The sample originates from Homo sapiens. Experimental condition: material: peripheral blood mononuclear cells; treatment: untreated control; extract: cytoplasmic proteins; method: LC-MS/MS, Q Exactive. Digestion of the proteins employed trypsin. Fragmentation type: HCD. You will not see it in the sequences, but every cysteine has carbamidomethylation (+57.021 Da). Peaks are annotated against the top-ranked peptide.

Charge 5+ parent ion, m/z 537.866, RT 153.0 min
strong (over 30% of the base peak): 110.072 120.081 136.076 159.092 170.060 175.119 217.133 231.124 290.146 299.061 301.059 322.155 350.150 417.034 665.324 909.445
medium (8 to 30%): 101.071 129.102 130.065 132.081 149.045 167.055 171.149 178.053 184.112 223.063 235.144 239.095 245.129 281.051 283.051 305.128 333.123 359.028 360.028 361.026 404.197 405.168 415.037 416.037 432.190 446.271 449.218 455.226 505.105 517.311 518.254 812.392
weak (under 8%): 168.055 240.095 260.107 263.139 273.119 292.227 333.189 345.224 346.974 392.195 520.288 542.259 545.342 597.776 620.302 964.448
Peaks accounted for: imm. Q at 101.071, imm. H at 110.072, imm. F at 120.081, imm. Y at 136.076, imm. W at 159.092, y1 at 175.119, y2-NH3 at 273.119, y2 at 290.146, a2 at 322.155, b2 at 350.150, internal-PFF at 392.195, y3 at 405.168, b3 at 449.218, y7 2+ at 455.226, y4 at 518.254, y5 at 665.324, y6 at 812.392, y7 at 909.445
Peptide matches: {"WYVVQTNYDRWKHPFFLDDR": 0.90}
PTMs: none
Chemical formula: C128H173N33O32
Theoretical neutral mass: 2684.2924 Da
Backbone bonds with an ion: 9 of 19
Source protein: Acid ceramidase (ASAH1, Q13510)
Residues: 314-333
Measured neutral mass: 2684.294 Da
Residues the ladder does not order: W1-Y2, V4-H13